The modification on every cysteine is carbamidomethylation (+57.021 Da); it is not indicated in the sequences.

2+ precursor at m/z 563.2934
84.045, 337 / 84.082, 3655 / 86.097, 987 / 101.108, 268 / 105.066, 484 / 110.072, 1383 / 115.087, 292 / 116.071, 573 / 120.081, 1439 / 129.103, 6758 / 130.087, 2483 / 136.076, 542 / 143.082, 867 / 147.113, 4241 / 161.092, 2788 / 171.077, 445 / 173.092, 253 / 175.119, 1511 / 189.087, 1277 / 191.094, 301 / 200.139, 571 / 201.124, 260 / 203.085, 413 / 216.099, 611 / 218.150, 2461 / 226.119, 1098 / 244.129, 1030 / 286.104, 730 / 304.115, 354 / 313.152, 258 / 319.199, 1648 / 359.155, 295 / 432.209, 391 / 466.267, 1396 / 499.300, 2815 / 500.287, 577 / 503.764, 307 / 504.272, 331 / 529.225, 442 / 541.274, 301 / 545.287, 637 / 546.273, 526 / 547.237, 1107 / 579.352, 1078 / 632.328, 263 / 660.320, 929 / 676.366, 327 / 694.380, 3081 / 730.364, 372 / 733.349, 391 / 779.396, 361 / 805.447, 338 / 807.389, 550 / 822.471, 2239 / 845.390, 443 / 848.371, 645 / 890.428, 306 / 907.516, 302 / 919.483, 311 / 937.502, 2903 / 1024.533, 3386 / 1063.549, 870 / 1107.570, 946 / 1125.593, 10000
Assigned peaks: 84.082 Imm-K-NH3; 86.097 Imm-L/I; 101.108 Imm-K; 120.081 Imm-F; 129.103 y1-H2O; 130.087 y1-NH3; 147.113 y1; 161.092 a2; 171.077 b2-H2O; 173.092 TA internal; 189.087 b2; 200.139 y2-H2O; 201.124 y2-NH3; 218.150 y2; 244.129 DK internal; 286.104 b3-H2O; 304.115 b3; 319.199 y3; 359.155 DKD internal; 432.209 b4; 466.267 y4; 503.764 y9-H2O 2+; 529.225 b5-H2O; 547.237 b5; 579.352 y5; 632.328 a6; 660.320 b6; 676.366 y6-H2O; 694.380 y6; 779.396 a7; 805.447 y7-NH3; 807.389 b7; 822.471 y7; 890.428 b8-H2O; 919.483 y8-H2O; 937.502 y8; 1024.533 y9
Peptide: TSDKDIFTAK (very high)
Modifications: none
Chemical formula: C49H80N12O18
Theoretical neutral mass: 1124.5714 Da
Precursor mass error: +0.8 ppm
Bond coverage: 9 of 9
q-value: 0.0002
Protein match: DNA-directed RNA polymerase subunit beta (rpoB, A0ABY3Z409)
Residues: 182-191
Protein's organism: Streptomyces rimosus
Residues the ladder does not order: none

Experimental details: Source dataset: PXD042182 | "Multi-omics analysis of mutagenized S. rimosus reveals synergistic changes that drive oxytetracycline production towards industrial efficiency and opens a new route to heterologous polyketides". Organism(s): Streptomyces rimosus subsp. rimosus. The sample: material: cells. enzyme=trypsin. What were the spectra measured on? Q Exactive HF. Fragment peaks have been charge-reduced to 1+ wherever their charge could be determined.